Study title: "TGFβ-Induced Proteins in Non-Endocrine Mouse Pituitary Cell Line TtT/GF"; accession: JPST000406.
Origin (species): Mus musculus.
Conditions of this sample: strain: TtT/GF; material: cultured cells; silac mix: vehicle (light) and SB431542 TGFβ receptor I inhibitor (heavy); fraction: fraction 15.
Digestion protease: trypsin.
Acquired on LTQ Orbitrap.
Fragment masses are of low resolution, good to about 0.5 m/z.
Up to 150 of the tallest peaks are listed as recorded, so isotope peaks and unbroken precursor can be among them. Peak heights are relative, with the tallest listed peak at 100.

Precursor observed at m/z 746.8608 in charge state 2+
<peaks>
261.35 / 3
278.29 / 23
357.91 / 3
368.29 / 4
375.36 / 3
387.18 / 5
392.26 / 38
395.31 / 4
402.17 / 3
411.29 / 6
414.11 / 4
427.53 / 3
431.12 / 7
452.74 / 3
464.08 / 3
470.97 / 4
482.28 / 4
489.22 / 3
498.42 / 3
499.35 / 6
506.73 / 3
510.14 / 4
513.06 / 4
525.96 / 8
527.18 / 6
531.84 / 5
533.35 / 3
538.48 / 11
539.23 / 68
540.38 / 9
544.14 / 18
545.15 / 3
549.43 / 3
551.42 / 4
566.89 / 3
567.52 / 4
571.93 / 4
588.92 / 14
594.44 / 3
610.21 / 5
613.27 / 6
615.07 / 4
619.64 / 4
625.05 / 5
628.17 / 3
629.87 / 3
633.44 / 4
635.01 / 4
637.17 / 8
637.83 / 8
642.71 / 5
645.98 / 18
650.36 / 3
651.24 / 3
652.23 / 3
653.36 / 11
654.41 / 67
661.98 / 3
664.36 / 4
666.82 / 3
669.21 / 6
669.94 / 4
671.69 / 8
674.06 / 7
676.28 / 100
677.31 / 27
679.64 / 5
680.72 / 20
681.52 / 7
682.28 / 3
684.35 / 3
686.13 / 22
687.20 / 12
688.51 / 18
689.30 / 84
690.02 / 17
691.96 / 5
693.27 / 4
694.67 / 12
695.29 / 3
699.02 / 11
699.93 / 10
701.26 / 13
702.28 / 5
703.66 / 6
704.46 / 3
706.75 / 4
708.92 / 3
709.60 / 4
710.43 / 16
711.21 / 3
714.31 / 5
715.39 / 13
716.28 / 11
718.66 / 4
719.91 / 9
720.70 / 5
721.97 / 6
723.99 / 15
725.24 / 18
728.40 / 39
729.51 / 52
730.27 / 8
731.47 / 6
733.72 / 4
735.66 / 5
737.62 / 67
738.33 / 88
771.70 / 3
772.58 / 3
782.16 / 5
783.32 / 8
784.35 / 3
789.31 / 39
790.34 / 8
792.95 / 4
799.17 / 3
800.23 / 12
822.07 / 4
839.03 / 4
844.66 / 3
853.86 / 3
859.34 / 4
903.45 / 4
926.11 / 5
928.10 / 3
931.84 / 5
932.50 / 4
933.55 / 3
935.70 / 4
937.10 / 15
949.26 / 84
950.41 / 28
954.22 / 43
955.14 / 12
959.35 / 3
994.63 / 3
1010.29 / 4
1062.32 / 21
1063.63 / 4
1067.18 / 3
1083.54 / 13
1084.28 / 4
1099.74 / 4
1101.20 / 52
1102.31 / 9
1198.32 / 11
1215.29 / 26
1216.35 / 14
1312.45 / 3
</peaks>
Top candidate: DSNNLC(cam)LHFNPR(+6), probability 99%
Modifications: carbamidomethylation on C6 and a heavy SILAC label on R12
Chemical formula: C56[13C]6H95N21O20S
Share of listed intensity explained: 50%
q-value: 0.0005
Source protein: Galectin-1 (Lgals1, P16045)
Taxon: Mus musculus
What each peak is: y_2 at 278.29; y_3 at 392.26; y_4 at 539.23; y_5 at 676.28; y_6 at 789.31; y_7 at 949.26; y_8 at 1062.32; y_9++ at 588.92; y_10++ at 645.98; y_11++ at 689.30; b_4 at 431.12; b_5 at 544.14; b_8 at 954.22; b_9 at 1101.20; b_10 at 1215.29; b_11 at 1312.45; b_5-H2O at 525.96; b_6-H2O at 686.13; b_7-NH3 at 800.23; b_10-NH3 at 1198.32; parent-H2O++ at 737.62; y_4 iso1 at 540.38; b_5 iso1 at 545.15; y_5 iso1 at 677.31; b_6-H2O iso1 at 687.20; y_6 iso1 at 790.34; y_7 iso1 at 950.41; b_8 iso1 at 955.14; b_9 iso1 at 1102.31; b_10 iso1 at 1216.35